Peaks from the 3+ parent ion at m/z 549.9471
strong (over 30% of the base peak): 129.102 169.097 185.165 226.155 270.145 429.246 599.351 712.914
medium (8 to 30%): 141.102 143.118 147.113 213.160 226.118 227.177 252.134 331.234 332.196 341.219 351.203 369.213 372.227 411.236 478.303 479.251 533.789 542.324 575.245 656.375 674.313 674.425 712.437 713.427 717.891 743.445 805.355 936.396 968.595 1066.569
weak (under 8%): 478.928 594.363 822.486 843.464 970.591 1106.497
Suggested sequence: KDCEVVMMIGLPGAGK
Reliability: 0.99
Modifications: none | Share of listed intensity explained: 40% | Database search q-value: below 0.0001 | Species: Mus musculus | Precursor neutral mass: 1646.819 Da
Ions assigned: 129.102 (y1-H2O) | 147.113 (y1) | 226.118 (b2-H2O) | 332.196 (y4) | 429.246 (y5) | 479.251 (y10-NH3^2) | 542.324 (y6) | 575.245 (b5) | 599.351 (y7) | 674.313 (b6) | 712.437 (y8) | 805.355 (b7) | 843.464 (y9) | 936.396 (b8) | 1106.497 (b10)

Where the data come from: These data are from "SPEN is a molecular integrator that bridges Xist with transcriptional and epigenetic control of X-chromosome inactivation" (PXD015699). Taxonomy: Mus musculus. Sample conditions: material: nuclear extract; extract: GFP-trap immunoprecipitate. Enzyme: trypsin. Instrument: Q Exactive HF-X; fragmentation: HCD.